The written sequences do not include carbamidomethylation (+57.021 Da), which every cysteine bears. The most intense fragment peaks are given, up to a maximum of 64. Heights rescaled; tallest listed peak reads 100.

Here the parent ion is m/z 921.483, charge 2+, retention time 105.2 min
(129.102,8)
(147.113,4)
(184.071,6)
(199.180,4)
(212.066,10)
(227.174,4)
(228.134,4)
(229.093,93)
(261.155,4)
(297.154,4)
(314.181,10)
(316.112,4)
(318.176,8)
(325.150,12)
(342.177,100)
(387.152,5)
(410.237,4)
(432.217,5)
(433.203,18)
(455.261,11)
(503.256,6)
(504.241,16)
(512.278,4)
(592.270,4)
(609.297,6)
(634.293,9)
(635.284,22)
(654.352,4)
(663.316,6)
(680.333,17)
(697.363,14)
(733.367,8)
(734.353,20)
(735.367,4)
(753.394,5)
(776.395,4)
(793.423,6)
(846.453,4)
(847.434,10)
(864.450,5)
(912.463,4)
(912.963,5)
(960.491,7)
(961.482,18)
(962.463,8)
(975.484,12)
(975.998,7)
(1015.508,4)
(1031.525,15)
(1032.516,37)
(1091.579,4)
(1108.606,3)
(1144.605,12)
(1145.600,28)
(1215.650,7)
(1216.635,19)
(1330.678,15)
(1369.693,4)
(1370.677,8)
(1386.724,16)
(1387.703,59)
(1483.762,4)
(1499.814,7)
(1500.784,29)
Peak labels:
m/z 147.11: y1
m/z 261.16: y2
m/z 318.18: y3
m/z 433.20: y4
m/z 504.24: y5
m/z 635.28: y6
m/z 734.35: y7
m/z 847.43: y8
m/z 961.48: y9
m/z 1032.52: y10
m/z 1145.60: y11
m/z 1216.64: y12
m/z 1330.68: y13
m/z 1387.70: y14
m/z 1500.78: y15
m/z 864.45: y17++
m/z 229.09: b2
m/z 342.18: b3
m/z 455.26: b4
m/z 512.28: b5
m/z 697.36: b7
m/z 1108.61: b11
m/z 129.10: y1-H2O
m/z 1370.68: y14-NH3
m/z 1483.76: y15-NH3
m/z 212.07: b2-NH3
m/z 325.15: b3-NH3
m/z 609.30: b6-NH3
m/z 680.33: b7-NH3
m/z 793.42: b8-NH3
m/z 1091.58: b11-NH3
m/z 314.18: a3
m/z 912.96: parent-NH3++
m/z 199.18: internal LL-CO
m/z 227.17: internal LL
m/z 228.13: internal NL
Sequences that fit:
- NNLLGNALANIVMAN(+0.98)GNK (strong, 95%)
Modifications: deamidation on N15
Chemical formula: C77H132N24O26S
Monoisotopic mass: 1840.9465 Da
Bond coverage: 17 of 17
Source protein: Arginine--tRNA ligase (argS, A0A6N2UXY6)
Taxon: Bacteroides intestinalis
Observed mass: 1840.951 Da
Residues the ladder does not order: none

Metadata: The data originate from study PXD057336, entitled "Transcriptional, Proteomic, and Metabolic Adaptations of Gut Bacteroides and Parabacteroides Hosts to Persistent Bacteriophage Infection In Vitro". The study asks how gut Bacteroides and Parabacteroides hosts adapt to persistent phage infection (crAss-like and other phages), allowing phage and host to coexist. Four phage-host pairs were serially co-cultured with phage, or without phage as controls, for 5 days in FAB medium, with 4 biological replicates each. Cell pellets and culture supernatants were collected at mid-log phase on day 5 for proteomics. Proteins were cut into peptides with trypsin. MS instrument: Orbitrap Exploris 480 | fragmentation: HCD.